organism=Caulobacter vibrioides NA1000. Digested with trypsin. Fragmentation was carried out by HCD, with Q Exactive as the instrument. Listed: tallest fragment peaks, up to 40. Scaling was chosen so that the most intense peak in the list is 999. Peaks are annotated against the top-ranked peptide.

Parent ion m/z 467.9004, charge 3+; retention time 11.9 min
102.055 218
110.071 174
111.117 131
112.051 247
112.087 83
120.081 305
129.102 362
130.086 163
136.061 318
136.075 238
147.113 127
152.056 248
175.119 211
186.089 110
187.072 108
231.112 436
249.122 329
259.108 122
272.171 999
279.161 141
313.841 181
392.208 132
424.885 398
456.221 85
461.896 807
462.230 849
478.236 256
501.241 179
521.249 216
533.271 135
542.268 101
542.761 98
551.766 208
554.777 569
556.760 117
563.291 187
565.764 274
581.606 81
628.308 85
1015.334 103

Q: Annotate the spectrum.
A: {"175.119": "y(1) +R", "272.171": "y(2) +P", "279.161": "y(4)++ +RE", "392.208": "y(6)++ +PE", "563.291": "y(9)++ +GER", "424.885": "y(10)+++ +F", "501.241": "b(8)++", "565.764": "b(9)++ +E", "554.777": "y(9)-NH3++", "628.308": "y(10)-NH3++", "259.108": "b(2)-H2O", "556.760": "b(9)-H2O++", "102.055": "a(1)", "249.122": "a(2)", "461.896": "p-H2O+++", "187.072": "int. GE", "112.087": "imm R-NH3", "120.081": "imm F", "462.230": "p-H2O+++ isotope"}

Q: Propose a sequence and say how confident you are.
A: EFGERPEREPR
Match probability: 0.99